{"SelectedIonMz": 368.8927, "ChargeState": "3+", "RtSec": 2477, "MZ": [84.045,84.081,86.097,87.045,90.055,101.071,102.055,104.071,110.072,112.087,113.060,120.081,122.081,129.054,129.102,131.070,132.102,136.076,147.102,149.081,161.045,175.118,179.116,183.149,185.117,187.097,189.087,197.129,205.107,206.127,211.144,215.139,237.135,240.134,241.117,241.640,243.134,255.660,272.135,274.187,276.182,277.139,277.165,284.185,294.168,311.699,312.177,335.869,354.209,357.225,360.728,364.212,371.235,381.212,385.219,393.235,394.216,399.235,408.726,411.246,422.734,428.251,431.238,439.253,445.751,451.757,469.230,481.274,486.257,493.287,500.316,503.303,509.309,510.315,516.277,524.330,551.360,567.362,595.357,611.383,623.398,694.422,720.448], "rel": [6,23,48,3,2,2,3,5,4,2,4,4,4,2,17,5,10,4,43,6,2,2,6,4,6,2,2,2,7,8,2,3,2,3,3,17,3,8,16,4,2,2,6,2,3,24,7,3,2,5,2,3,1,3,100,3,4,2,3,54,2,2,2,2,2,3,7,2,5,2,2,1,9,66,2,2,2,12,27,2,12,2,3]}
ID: RDIPIVHRV, firm, 99%
Formula: C49H85N17O12; Monoisotopic mass: 1103.6564 Da; Error: -0.1 ppm; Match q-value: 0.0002; Protein match: Signal peptidase complex catalytic subunit SEC11C (SEC11C, Q9BY50); Protein positions: 102-110; Taxon: Homo sapiens
Peak labels:
b3 385.219
y4 510.315
y3 411.246
imm(L/I) 86.097
b5 595.357
b4++ 241.640
b2 272.135
a5 567.362
y5 623.398
y3++ 206.127
y4++ 255.660
a3 357.225
y2 274.187
imm(H) 110.072
IP-CO internal 183.149
y3-NH3 394.216
HR internal 294.168
y6 720.448
y3-H2O 393.235
VH internal 237.135
y4-NH3 493.287
y6++ 360.728
DIPI internal 439.253
b6 694.422
IP internal 211.144
imm(R-NH3) 112.087

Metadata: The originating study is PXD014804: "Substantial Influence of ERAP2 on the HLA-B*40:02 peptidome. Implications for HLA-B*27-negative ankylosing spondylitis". The sample analysed here came from Homo sapiens. Sample details: strain: HMy2.C1R transfected with HLA-B*40:02; material: B lymphoblastoid cells; extract: HLA class I-bound peptides (W6/32 immunoaffinity, acid elution). No protease was added before measurement. The spectra come from Q Exactive, and fragmentation was by HCD.